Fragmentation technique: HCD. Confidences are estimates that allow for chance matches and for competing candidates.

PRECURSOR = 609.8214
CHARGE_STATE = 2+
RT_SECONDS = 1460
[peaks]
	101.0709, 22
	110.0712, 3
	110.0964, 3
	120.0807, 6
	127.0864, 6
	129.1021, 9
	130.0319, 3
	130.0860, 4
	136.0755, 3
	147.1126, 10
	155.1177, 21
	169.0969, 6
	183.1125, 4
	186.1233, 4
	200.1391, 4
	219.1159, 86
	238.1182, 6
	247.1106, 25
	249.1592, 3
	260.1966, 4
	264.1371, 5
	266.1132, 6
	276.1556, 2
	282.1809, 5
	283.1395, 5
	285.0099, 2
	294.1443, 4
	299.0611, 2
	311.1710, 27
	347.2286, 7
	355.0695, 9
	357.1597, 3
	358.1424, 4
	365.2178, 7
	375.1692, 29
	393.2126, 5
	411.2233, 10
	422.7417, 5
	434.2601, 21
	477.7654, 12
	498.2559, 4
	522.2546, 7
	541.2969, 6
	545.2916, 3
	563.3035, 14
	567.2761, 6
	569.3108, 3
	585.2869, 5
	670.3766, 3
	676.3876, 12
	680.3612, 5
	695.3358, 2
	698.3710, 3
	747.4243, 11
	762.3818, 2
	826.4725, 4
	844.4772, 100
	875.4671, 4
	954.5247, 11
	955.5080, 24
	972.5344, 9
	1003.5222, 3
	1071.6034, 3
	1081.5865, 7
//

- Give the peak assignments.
  147.1126 → y1 +K
260.1966 → y2 +L
347.2286 → y3 +S
434.2601 → y4 +S
563.3035 → y5 +E
676.3876 → y6 +L
747.4243 → y7 +A
844.4772 → y8 +P
422.7417 → y8++
972.5344 → y9 +Q
1071.6034 → y10 +V
247.1106 → b2 +M[Oxidation]V
375.1692 → b3 +Q
129.1021 → y1-H2O
130.0860 → y1-NH3
545.2916 → y5-H2O
826.4725 → y8-H2O
954.5247 → y9-H2O
955.5080 → y9-NH3
477.7654 → y9-H2O++
183.1125 → b2-CH4SO
311.1710 → b3-CH4SO
357.1597 → b3-H2O
358.1424 → b3-NH3
219.1159 → a2
169.0969 → internal PA
282.1809 → internal PAL
411.2233 → internal PALE
498.2559 → internal PALES
585.2869 → internal PALESS
101.0709 → Q immonium

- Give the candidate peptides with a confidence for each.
  M[Oxidation]VQPALESSLK
Conf.: high, 99%
Not ruled out: none close

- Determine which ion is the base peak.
  The m/z 844.4772 peak is y8, meaning the last 8 residues (PALESSLK), charge 1+.

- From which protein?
  Aldo-keto reductase family 1 member C4 (AKR1C4, P17516), residues 94 to 104.

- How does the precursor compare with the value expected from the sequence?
  By calculation the m/z is 609.8236, which means an error of -3.5 ppm.

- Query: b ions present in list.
  b2 and b3.